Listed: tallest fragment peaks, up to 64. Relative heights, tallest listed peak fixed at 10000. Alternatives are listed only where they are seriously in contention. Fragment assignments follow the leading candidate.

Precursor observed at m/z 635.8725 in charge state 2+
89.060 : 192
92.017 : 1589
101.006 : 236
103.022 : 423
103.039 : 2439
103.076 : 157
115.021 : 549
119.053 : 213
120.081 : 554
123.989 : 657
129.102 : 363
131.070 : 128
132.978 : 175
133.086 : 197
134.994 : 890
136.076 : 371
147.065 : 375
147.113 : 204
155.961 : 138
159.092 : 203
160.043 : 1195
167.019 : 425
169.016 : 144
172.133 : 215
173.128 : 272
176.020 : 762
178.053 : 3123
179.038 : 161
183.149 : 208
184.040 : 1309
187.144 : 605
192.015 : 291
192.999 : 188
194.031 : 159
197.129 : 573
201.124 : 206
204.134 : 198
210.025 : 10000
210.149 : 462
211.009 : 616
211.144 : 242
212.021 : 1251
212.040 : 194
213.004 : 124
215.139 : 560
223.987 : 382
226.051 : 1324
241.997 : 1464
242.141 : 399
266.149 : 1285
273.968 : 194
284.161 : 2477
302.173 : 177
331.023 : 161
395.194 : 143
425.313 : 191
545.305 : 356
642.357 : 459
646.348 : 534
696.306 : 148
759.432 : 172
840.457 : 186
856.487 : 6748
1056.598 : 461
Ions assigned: y5 at 545.305 | y6 +T at 646.348 | y7 +L at 759.432 | y8 +P at 856.487 | y10 +SI at 1056.598 | b2 +LT at 215.139 | b3 +S at 302.173 | b2-H2O at 197.129 | b3-H2O at 284.161 | a2 at 187.144
Peptide candidates: {"LTSIPLTSVSRP": "99%"}
Molecular formula: C56H99N15O18
Theoretical neutral mass: 1269.7293 Da
Precursor error: +0.9 ppm
Precursor neutral mass: 1269.730 Da
Order taken from the database: L1-T2, S8-P12

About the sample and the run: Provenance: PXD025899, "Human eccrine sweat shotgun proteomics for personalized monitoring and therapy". Sampled organism(s): Homo sapiens. Digestion: trypsin. Data were collected on Q Exactive Plus. Fragment m/z values are singly charged equivalents where a charge could be assigned, and as recorded otherwise.